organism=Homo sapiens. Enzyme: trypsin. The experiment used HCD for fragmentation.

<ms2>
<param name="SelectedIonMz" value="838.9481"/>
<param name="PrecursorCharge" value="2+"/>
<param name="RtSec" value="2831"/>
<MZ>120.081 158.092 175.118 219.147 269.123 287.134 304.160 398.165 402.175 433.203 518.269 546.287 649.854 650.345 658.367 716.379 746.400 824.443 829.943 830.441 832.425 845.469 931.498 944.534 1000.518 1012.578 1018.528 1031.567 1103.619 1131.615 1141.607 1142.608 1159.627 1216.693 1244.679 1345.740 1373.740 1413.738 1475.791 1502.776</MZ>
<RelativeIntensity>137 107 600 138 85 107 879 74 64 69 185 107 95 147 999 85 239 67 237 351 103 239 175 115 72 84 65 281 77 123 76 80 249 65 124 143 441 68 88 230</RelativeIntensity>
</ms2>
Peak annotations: y1 = 175.118; y2 = 304.160; y3 = 433.203; y4 = 546.287; y6 = 746.400; y7 = 845.469; y8 = 944.534; y9 = 1031.567; y10 = 1159.627; y11++ = 658.367; b4 = 518.269; b7 = 832.425; b8 = 931.498; b9 = 1018.528; b10 = 1131.615; b12 = 1373.740; b13 = 1502.776; y1-NH3 = 158.092; y2-NH3 = 287.134; y10-H2O = 1141.607; y10-NH3 = 1142.608; y11-NH3++ = 649.854; y12-NH3 = 1413.738; b9-H2O = 1000.518; a2 = 219.147; a10 = 1103.619; a12 = 1345.740; precursor-H2O++ = 829.943; precursor-NH3++ = 830.441; imm. F = 120.081
Leading candidate: VFDRQSVVSLLEER [99%]
Modifications: none | Elemental formula: C73H121N21O24 | Calculated monoisotopic mass: 1675.8893 Da | Intensity explained: 88% | Observed mass: 1675.882 Da